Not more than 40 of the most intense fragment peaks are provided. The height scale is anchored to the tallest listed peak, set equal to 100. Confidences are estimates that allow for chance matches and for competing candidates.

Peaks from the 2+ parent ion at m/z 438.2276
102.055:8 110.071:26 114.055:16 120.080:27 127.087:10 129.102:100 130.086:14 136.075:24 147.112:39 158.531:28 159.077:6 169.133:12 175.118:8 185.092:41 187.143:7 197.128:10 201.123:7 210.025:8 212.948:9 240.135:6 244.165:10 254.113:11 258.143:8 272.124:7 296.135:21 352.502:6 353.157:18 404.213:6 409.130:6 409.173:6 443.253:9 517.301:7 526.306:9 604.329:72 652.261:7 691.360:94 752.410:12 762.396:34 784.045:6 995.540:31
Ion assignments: y1 (147.112) | y3 (404.213) | y4 (517.301) | y5 (604.329) | y6 (691.360) | y7 (762.396) | b1 (114.055) | b2 (185.092) | b3 (272.124) | y1-H2O (129.102) | y1-NH3 (130.086) | y2-NH3 (258.143) | b3-H2O (254.113) | internal-AS (159.077) | internal-SL (201.123) | Imm-E (102.055)
Leading candidate: (+42.01)-AASSLEQK
Probability: 0.99
Modified residues: acetylation on the N-terminus; Precursor error: +1.2 ppm; Bonds covered: 6 of 7; Taxon: Homo sapiens; Observed mass: 874.441 Da; Residues whose order the peaks leave open: E6-Q7

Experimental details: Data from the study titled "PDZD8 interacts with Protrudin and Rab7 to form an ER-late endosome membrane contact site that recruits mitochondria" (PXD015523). The sample was sourced from Homo sapiens. The sample: strain: HCT116; material: cells; treatment: DSP crosslinking; extract: immunoprecipitation, on-bead tryptic digest. The peptides come from proteins digested with trypsin. The peptides were measured on Q Exactive Plus. Multiply charged fragments may be listed at their singly charged m/z, since the data were charge-deconvoluted.